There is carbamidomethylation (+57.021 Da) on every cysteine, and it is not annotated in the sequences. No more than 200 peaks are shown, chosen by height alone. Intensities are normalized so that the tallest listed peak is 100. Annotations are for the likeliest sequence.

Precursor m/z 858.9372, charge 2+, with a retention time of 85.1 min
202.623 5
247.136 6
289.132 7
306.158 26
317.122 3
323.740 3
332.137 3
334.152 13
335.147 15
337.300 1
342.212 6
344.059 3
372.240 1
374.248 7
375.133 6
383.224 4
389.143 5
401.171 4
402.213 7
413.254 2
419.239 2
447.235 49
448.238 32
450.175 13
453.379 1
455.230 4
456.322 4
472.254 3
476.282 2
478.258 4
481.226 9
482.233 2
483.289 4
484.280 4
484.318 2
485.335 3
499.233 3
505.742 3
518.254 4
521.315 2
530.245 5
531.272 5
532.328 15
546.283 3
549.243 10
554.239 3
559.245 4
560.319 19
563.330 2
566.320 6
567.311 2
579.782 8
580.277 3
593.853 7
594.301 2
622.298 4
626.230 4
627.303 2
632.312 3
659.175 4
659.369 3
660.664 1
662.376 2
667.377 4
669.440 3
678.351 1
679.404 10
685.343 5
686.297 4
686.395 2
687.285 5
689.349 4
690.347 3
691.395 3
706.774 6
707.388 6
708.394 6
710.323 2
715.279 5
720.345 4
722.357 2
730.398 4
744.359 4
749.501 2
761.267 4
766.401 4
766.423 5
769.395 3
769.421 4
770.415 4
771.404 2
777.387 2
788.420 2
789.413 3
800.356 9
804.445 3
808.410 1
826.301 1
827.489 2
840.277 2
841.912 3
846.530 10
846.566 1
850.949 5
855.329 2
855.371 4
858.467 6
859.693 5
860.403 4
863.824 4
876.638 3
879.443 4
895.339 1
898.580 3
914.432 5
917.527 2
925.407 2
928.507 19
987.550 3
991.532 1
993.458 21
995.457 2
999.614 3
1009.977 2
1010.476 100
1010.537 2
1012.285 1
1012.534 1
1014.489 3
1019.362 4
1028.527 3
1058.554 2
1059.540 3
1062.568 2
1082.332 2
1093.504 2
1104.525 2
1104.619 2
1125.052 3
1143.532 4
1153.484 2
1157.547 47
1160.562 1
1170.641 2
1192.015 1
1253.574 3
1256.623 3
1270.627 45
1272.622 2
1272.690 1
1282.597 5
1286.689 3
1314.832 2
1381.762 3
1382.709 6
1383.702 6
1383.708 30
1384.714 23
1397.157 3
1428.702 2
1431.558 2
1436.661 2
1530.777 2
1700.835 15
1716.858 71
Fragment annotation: y2 = 335.147, y3 = 450.175, y4 = 549.243, y5 = 686.297, y8 = 1010.476, y8++ = 505.742, y9 = 1157.547, y10 = 1270.627, y11 = 1383.708, y12 = 1530.777, b2 = 334.152, b3 = 447.235, b4 = 560.319, b5 = 707.388, b6 = 804.445, b7 = 917.527, b11 = 1382.709, y8-NH3 = 993.458, y10-NH3++ = 627.303, a2 = 306.158, a3 = 419.239, a4 = 532.328, precursor = 1716.858, internal-VDC = 375.133, internal-FPIN = 472.254, b11 isotope = 1383.702
Top hit: WFLIFPINHVDCR [99%]
Modifications: only the fixed ones
Elemental formula: C82H117N21O18S
Matched intensity: 49%
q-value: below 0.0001
Precursor neutral mass: 1715.860 Da
Probable second peptide in the scan: AIFVDLEPTVIDEVR (2+, m/z 858.46): y4 = 518.254, b6 = 659.369, y8 = 928.507, y12 = 1384.714

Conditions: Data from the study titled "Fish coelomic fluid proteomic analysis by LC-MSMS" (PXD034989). The peptides result from digestion with trypsin. Recorded on timsTOF Pro.